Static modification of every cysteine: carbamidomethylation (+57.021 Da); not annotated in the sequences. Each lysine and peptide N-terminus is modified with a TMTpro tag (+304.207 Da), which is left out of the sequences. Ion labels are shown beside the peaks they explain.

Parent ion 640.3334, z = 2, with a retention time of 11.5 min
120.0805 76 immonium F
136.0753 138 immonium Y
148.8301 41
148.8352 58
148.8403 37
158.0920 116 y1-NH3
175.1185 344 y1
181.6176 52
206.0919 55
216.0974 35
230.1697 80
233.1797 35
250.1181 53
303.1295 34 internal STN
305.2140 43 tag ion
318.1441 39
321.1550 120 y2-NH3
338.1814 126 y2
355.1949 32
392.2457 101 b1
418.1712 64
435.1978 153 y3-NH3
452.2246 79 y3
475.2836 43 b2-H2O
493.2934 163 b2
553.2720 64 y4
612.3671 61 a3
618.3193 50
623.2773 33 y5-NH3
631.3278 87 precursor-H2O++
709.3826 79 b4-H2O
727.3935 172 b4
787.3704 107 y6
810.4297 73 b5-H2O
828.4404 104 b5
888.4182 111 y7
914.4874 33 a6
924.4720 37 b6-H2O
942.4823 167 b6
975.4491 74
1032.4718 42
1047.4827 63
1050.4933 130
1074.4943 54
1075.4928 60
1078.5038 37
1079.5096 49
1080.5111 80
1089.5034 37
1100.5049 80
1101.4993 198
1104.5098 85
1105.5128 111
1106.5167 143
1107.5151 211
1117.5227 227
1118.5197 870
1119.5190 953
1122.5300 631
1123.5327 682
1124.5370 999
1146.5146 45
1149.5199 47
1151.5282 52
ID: STFSTNYR (confidence 0.99)
Molecular formula: C50[13C]7H87N13[15N]2O18
Monoisotopic mass: 1278.6529 Da
Precursor error: -0.5 ppm
Matched intensity: 29%
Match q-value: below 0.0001
Protein match: Keratin, type I cytoskeletal 18 (KRT18, P05783)
Taxon: Homo sapiens

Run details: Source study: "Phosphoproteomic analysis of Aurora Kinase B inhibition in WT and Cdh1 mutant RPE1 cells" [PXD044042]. The origin of the sample is Homo sapiens. Recorded for this sample: strain: RPE1; material: cells; tmt mix: wild type and Cdh1 mutant, barasertib and untreated. Digestion of the proteins employed trypsin. Mass spectrometer Orbitrap Eclipse, fragmentation HCD.